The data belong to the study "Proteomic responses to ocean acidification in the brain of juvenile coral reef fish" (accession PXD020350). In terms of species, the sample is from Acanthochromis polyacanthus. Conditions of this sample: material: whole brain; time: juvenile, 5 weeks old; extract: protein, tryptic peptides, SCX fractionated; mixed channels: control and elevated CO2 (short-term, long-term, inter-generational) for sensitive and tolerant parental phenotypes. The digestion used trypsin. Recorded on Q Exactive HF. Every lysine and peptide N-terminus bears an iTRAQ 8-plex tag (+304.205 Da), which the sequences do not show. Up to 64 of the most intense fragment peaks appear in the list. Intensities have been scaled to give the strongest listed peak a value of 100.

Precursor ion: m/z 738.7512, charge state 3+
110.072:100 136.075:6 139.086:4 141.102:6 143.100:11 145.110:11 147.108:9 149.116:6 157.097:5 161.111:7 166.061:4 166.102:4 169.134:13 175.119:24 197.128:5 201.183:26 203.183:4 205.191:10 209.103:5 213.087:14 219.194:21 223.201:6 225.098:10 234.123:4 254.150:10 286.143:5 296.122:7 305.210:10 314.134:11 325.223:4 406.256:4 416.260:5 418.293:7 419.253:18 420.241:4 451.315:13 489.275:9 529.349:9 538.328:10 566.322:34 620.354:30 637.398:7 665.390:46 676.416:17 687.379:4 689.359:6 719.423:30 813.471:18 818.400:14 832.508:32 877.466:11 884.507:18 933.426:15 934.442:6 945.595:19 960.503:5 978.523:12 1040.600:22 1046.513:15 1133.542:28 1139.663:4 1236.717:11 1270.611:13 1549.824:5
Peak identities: 175.119 (y1); 416.260 (y3); 529.349 (y4); 676.416 (y5); 813.471 (y6); 884.507 (y7); 1040.600 (y9); 1139.663 (y10); 1236.717 (y11); 1549.824 (y14); 419.253 (b1); 566.322 (b2); 665.390 (b3); 877.466 (b5); 978.523 (b6); 960.503 (b6-18); 538.328 (a2); 637.398 (a3); 157.097 (int VG); 169.134 (int VP-28); 197.128 (int VP); 209.103 (int AH); 213.087 (int PD); 254.150 (int PVG); 296.122 (int PDT-18); 314.134 (int PDT); 110.072 (immonium H); 305.210 (whole tag)
Best match: NFVPDTPVGVAHFLLQR (confidence 99%)
Modifications: only the fixed ones | Chemical formula: C96[13C]7H160N27[15N]O26 | Calculated mass: 2213.2264 Da | Error: +2.4 ppm | Share of listed intensity explained: 53% | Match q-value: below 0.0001 | Observed mass: 2213.232 Da